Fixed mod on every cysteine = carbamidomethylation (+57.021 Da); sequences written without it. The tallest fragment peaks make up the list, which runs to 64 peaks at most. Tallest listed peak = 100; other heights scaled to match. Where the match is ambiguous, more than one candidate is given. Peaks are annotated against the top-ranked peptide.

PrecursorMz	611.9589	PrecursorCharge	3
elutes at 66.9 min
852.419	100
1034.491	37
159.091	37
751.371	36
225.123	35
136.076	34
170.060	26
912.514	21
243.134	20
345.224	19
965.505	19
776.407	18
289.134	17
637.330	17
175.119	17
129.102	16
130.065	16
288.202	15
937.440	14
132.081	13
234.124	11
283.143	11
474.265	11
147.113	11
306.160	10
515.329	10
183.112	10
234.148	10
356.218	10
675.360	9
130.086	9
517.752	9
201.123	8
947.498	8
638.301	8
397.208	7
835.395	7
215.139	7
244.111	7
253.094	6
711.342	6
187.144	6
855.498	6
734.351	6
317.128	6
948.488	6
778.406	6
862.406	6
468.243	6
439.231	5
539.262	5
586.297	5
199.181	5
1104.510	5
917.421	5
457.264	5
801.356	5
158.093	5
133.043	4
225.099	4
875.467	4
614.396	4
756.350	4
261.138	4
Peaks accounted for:
- 147.113: y1
- 234.148: y2
- 397.208: y3
- 468.243: y4
- 711.342: y6
- 937.440: y8
- 1034.491: y9
- 517.752: y9(2+)
- 129.102: y1-18
- 130.086: y1-17
- 306.160: a2
- 136.076: imm(Y)
- 159.091: imm(W)
Candidate: WFTLDHPPEGWAYSK - 99%
Chemical formula: C89H116N20O23
Calculated mass: 1832.8522 Da
Error: +1.4 ppm
Intensity explained: 25%
Cleavages seen: 7 of 14
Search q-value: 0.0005
Neutral mass: 1832.855 Da
Order not shown by the fragments: W1-H6, P8-E9, G10-W11

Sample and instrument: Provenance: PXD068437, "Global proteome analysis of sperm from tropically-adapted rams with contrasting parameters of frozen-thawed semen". The material is from Ovis aries. Label-free shotgun proteomics of sperm from tropically adapted hair rams classified as high or low semen freezability based on the loss of post-thaw motility. Each ram contributed two pooled sperm samples, from odd- and even-numbered collection days, each run in technical duplicate. The aim was to find proteins linked to sperm cryotolerance. Sample conditions: strain: hair sheep. Digestion of the proteins employed trypsin. Mass spectrometer used: Q Exactive Plus.